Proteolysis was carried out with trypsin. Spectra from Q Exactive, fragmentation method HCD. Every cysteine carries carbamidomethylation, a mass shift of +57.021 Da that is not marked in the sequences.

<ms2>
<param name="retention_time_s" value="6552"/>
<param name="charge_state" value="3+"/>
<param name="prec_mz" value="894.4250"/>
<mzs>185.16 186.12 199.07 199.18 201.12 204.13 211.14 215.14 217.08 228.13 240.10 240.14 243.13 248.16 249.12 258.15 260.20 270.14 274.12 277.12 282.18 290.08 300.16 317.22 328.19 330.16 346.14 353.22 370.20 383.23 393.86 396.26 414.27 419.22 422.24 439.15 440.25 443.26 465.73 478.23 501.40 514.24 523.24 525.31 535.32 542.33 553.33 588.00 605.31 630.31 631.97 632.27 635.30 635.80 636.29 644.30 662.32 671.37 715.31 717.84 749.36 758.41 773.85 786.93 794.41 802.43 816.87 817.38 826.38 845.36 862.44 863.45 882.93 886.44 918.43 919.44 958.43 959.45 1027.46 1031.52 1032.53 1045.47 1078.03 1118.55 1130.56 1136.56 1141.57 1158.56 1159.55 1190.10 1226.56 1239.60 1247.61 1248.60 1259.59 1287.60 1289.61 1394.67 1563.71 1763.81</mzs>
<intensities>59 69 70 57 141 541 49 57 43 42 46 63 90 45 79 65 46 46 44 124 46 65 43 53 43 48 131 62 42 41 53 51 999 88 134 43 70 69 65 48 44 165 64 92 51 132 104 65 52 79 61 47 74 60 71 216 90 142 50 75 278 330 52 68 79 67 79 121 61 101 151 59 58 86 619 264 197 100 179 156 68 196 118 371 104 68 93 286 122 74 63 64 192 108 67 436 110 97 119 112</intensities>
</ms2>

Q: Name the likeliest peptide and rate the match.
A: CEGLRDNLSLEFESLCSEQPIGK
Est. probability: 0.99

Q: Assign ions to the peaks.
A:
ion	m/z
y2	204.13
y3	317.22
y4	414.27
y5	542.33
y6	671.37
y7	758.41
y8	918.43
y9	1031.52
y10	1118.55
y11	1247.61
y12	1394.67
b2	290.08
b7	845.36
b8	958.43
b9	1045.47
b9^2+	523.24
b10	1158.56
b11	1287.60
b11^2+	644.30
b12^2+	717.84
b13	1563.71
b15	1763.81
y2-18	186.12
y4-18	396.26
y5-17	525.31
b9-18	1027.46
b9-18^2+	514.24
b11-18^2+	635.30
b11-17^2+	635.80
b13-17^2+	773.85
b14-18^2+	816.87
a10	1130.56
int(ES-18)	199.07
int(LS)	201.12
int(PI)	211.14
int(LE-28)	215.14
int(ES)	217.08
int(NL)	228.13
int(LE)	243.13
int(EF-28)	249.12
int(LC)	274.12
int(EF)	277.12

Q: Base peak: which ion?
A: At m/z 414.27: y4, corresponding to the last 4 residues (PIGK), charge 1+.

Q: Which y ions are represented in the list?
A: y2, y3, y4, y5, y6, y7, y8, y9, y10, y11 and y12.